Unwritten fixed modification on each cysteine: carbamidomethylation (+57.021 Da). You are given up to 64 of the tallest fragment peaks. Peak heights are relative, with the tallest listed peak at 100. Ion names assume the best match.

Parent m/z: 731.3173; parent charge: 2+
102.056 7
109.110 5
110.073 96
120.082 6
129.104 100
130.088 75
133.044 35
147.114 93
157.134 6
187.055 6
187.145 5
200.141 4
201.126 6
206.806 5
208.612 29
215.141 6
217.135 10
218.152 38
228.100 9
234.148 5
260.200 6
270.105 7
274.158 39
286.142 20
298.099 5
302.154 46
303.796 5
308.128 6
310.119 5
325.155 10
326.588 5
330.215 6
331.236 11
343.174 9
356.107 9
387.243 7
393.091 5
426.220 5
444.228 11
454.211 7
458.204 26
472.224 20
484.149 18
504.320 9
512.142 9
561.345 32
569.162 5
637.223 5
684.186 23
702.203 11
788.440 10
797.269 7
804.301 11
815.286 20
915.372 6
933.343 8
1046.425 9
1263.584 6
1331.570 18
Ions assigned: 147.11 (y1 +K), 218.15 (y2 +A), 331.24 (y3 +I), 702.20 (b5), 815.29 (b6 +I), 129.10 (y1-H2O), 130.09 (y1-NH3), 200.14 (y2-H2O), 201.13 (y2-NH3), 569.16 (b4-H2O), 684.19 (b5-H2O), 797.27 (b6-H2O)
Candidate sequences:
1. Y(+79.97)IN(+0.98)DN(+0.98)IW(+15.99)NIAK - good
Mods: phosphorylation on Y1, deamidation on N3, deamidation on N5 and oxidation on W7; Calculated monoisotopic mass: 1460.6225 Da; Precursor error: -1.7 ppm; Explained intensity: 39%; Bond coverage: 5 of 10; Observed mass: 1460.620 Da

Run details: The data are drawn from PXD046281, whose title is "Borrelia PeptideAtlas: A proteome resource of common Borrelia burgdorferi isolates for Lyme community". Species sampled: Borreliella burgdorferi. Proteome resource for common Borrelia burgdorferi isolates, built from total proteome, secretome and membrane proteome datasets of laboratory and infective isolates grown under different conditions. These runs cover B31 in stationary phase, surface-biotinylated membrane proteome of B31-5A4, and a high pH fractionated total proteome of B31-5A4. Sample conditions: strain: B31; time: stationary phase; method: Q Exactive.